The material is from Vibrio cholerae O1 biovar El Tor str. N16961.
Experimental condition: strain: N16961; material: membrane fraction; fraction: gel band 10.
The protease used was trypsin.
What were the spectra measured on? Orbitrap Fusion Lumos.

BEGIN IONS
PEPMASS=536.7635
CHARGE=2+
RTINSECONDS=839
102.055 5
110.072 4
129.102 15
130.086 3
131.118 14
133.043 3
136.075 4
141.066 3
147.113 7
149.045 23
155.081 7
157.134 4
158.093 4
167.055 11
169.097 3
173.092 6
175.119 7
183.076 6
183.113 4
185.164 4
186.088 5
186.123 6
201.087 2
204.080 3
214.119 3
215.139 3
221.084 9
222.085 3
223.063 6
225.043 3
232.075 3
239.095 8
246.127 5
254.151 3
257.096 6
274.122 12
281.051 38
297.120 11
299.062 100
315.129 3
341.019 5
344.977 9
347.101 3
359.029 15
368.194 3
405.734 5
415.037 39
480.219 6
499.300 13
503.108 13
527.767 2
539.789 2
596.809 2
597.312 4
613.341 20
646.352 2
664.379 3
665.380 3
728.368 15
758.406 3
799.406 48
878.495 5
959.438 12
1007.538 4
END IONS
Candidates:
  LC[Carbamidomethyl]ADNPNLR, probability 0.99
PTMs: carbamidomethylation on C2 | Calculated mass: 1071.5131 Da | Mass error: -0.6 ppm | Cleavages seen: 6 of 8 | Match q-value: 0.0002 | Protein match: Lipoprotein (VC_1997, Q9KQK1) | Taxon: Vibrio cholerae
Ions assigned: [(799.406, "y7"), (613.341, "y5"), (728.368, "y6"), (499.300, "y4"), (959.438, "y8"), (274.122, "b2"), (175.119, "y1"), (480.219, "y8++"), (246.127, "a2"), (158.093, "y1-NH3"), (347.101, "internal-C[Carbamidomethyl]AD"), (133.043, "Imm-C(cam)")]